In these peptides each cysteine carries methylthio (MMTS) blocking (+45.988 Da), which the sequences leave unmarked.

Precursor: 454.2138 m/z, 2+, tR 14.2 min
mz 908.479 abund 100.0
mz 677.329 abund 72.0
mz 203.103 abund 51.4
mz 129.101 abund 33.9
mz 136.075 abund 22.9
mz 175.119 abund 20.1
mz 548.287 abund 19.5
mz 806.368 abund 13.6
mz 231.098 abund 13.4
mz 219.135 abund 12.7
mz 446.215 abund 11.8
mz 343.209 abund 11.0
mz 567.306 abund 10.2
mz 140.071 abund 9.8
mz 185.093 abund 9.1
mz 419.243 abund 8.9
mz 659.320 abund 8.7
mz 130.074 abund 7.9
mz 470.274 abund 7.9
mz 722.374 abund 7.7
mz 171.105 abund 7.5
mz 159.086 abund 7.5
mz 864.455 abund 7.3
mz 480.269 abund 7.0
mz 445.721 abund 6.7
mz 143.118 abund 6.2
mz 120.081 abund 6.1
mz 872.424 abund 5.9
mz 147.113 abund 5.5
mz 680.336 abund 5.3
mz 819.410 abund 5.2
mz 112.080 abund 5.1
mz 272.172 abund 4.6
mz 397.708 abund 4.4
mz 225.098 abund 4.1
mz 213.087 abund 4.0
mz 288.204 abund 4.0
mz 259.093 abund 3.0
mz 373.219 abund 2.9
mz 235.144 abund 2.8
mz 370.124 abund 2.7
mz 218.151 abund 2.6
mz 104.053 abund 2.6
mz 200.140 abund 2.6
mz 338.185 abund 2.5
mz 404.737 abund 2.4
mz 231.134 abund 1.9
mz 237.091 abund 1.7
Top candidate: TEEEMIR
How sure: almost certain
Modifications: none
Molecular formula: C36H62N10O15S
Monoisotopic mass: 906.4117 Da
Mass error: +1.5 ppm
Matched intensity: 38%
Bonds covered: 6 of 6
Source protein: glutathione transferase (GSTM3, A0AAD8CIZ8)
Cleavage: one end was not made by the enzyme
Order not fixed by the main ion series: none
Peak labels:
mz 908.479 abund 100.0 (?)
mz 677.329 abund 72.0 (y5)
mz 203.103 abund 51.4 (a2)
mz 129.101 abund 33.9 (?)
mz 136.075 abund 22.9 (?)
mz 175.119 abund 20.1 (y1)
mz 548.287 abund 19.5 (y4)
mz 806.368 abund 13.6 (y6)
mz 231.098 abund 13.4 (b2)
mz 219.135 abund 12.7 (?)
mz 446.215 abund 11.8 (?)
mz 343.209 abund 11.0 (?)
mz 567.306 abund 10.2 (?)
mz 140.071 abund 9.8 (?)
mz 185.093 abund 9.1 (?)
mz 419.243 abund 8.9 (y3)
mz 659.320 abund 8.7 (y5-H2O)
mz 130.074 abund 7.9 (?)
mz 470.274 abund 7.9 (?)
mz 722.374 abund 7.7 (?)
mz 171.105 abund 7.5 (?)
mz 159.086 abund 7.5 (?)
mz 864.455 abund 7.3 (?)
mz 480.269 abund 7.0 (?)
mz 445.721 abund 6.7 (?)
mz 143.118 abund 6.2 (?)
mz 120.081 abund 6.1 (?)
mz 872.424 abund 5.9 (?)
mz 147.113 abund 5.5 (?)
mz 680.336 abund 5.3 (?)
mz 819.410 abund 5.2 (?)
mz 112.080 abund 5.1 (?)
mz 272.172 abund 4.6 (?)
mz 397.708 abund 4.4 (?)
mz 225.098 abund 4.1 (?)
mz 213.087 abund 4.0 (b2-H2O)
mz 288.204 abund 4.0 (y2)
mz 259.093 abund 3.0 (?)
mz 373.219 abund 2.9 (?)
mz 235.144 abund 2.8 (?)
mz 370.124 abund 2.7 (?)
mz 218.151 abund 2.6 (?)
mz 104.053 abund 2.6 (immonium M)
mz 200.140 abund 2.6 (?)
mz 338.185 abund 2.5 (?)
mz 404.737 abund 2.4 (?)
mz 231.134 abund 1.9 (?)
mz 237.091 abund 1.7 (?)

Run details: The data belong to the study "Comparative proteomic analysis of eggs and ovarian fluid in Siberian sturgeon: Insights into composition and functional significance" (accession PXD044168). Species of origin: Acipenser baerii. The proteins underwent trypsin digestion. Data were collected on Orbitrap Exploris 480.